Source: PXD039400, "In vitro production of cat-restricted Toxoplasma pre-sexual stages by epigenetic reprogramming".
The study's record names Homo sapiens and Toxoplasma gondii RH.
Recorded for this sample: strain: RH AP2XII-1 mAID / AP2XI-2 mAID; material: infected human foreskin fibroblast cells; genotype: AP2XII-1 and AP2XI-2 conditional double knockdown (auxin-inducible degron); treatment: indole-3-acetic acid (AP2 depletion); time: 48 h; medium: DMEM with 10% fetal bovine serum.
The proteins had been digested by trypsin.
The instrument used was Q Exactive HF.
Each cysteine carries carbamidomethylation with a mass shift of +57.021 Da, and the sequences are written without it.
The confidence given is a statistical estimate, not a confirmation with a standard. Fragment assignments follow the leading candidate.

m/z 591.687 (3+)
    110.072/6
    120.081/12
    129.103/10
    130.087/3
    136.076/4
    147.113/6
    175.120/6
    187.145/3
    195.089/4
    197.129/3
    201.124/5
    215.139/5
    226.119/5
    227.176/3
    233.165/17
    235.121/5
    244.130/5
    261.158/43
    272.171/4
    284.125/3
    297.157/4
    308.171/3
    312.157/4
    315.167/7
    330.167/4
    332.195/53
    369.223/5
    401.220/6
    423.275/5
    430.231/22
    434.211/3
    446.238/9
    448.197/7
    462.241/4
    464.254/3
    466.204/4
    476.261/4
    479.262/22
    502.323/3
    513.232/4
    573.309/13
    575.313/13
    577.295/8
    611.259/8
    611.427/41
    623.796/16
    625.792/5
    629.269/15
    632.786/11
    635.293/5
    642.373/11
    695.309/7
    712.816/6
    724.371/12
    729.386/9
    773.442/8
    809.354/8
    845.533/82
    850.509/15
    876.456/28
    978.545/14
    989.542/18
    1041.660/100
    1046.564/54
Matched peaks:
mz,ion
175.120,y1 +R
611.427,y5
845.533,y7 +PH
423.275,y7++
1041.660,y9 +PV
110.072,imm. H
Proposed sequence: TTM[Oxidation]VGLLPVPHPIIIR
Confidence: 70%
Neutral mass: 1772.039 Da